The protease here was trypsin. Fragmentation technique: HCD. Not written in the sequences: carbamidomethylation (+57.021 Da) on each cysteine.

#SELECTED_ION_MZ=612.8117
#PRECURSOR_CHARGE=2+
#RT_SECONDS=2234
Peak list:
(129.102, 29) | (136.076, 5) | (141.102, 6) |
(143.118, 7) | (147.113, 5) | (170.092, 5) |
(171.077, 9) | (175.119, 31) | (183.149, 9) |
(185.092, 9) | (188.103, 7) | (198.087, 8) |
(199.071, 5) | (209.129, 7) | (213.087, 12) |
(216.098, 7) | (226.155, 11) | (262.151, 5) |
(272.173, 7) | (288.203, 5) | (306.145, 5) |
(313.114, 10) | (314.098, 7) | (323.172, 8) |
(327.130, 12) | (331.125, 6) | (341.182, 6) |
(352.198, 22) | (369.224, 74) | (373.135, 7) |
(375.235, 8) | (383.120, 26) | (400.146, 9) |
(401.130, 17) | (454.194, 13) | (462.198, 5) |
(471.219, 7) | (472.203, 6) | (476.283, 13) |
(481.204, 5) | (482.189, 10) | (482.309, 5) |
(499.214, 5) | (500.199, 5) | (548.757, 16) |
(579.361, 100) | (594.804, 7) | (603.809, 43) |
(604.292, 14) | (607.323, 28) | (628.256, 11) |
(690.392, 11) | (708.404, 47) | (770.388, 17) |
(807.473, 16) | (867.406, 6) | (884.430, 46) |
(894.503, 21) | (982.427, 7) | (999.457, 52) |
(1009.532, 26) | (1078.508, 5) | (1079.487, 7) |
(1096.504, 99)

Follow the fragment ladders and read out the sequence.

Precursor m/z = 612.8117, charge = 2+, neutral mass = 1223.609 Da.

y ions: C-terminus first, starting mass water plus a proton (19.018):
y1 175.119: +156.101 = R
y2 262.151: +87.032 = S
y3 375.235: +113.084 = L/I
y4 476.283: +101.048 = T
y5 607.323: +131.040 = M
y6 770.388: +163.065 = Y
y7 884.430: +114.042 = N
y8 999.457: +115.027 = D
y9 1096.504: +97.047 = P
From the final y ion to the whole peptide (MH+): 128.11 = K

Series: b; read from: N-terminus; start: a proton (1.007):
b2 226.155: +225.148 = a gap, perhaps K + P
b3 341.182: +115.027 = D

The peptide assignment is KPDNYMTLSR, for which the calculated mass is 1223.597 Da. Note that the steps do not separate L from I.

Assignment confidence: 99%
Identified fragments: 136.076 = imm Y | 175.119 = y1 | 185.092 = int(PD-CO) | 209.129 = b2-NH3 | 213.087 = int(PD) | 226.155 = b2 | 262.151 = y2 | 323.172 = b3-H2O | 327.130 = int(PDN) | 341.182 = b3 | 375.235 = y3 | 476.283 = y4 | 548.757 = y9++ | 604.292 = precursor-NH3++ | 607.323 = y5 | 770.388 = y6 | 867.406 = y7-NH3 | 884.430 = y7 | 982.427 = y8-NH3 | 999.457 = y8 | 1078.508 = y9-H2O | 1079.487 = y9-NH3 | 1096.504 = y9
Probably co-isolated: QSDSVEPIPPR, charge 2, m/z 612.81; its peaks: 216.098 = b2 | 272.173 = y2 | 331.125 = b3 | 369.224 = y3 | 482.309 = y4 | 579.361 = y5 | 708.404 = y6 | 807.473 = y7 | 894.503 = y8 | 1009.532 = y9